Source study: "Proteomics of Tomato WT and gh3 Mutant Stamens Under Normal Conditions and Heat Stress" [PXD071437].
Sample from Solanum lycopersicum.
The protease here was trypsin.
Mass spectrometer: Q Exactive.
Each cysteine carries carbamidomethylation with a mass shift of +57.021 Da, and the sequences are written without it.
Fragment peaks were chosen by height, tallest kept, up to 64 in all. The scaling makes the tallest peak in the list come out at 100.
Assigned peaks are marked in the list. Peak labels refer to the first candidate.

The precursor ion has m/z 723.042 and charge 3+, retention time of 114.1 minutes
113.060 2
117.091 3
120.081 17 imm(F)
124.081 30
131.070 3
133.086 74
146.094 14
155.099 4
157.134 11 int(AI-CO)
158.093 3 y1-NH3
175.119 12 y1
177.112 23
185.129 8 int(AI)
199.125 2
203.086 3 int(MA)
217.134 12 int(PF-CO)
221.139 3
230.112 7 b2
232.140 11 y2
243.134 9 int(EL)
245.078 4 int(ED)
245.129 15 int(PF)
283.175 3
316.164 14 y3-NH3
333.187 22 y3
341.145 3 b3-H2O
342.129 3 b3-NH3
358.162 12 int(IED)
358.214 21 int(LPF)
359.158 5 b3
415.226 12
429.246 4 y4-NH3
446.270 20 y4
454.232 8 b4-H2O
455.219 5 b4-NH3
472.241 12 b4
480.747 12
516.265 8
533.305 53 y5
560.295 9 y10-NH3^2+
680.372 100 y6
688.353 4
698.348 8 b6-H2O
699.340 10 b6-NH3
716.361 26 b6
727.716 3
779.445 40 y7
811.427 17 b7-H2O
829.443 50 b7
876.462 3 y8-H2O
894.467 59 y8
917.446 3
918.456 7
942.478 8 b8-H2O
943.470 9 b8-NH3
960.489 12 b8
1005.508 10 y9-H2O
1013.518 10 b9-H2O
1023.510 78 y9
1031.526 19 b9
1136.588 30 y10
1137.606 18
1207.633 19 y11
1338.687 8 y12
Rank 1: QTELPFLMAIEDVFSITGR [99%]
Molecular formula: C98H155N23O30S
Calculated monoisotopic mass: 2166.1031 Da
Intensity explained: 78%
Bonds covered: 16 of 18
Precursor neutral mass: 2166.104 Da
Residues the ladder does not order: Q1-T2, P5-F6